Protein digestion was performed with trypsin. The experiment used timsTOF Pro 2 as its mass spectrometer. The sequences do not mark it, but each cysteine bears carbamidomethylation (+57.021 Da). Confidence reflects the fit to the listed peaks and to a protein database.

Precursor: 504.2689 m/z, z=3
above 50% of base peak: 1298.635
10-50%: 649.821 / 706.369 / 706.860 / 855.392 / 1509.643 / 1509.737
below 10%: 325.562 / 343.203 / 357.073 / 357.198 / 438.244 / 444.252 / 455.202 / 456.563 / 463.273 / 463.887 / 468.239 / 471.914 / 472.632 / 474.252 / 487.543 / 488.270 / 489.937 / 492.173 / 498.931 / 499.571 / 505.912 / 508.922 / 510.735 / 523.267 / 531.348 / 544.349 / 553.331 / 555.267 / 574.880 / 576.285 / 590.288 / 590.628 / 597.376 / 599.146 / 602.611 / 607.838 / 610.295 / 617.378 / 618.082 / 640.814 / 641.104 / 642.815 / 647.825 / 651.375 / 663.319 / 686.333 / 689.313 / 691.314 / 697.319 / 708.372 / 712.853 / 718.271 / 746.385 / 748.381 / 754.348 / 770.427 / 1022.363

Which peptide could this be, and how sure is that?
VLVDKTTGSSYNAR
Confidence: 99%
Next best: nothing close

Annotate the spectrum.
{"523.267": "y4", "610.295": "y5", "640.814": "y12-H2O++", "649.821": "y12++", "697.319": "y6", "706.369": "y13++", "754.348": "y7", "855.392": "y8", "1298.635": "y12"}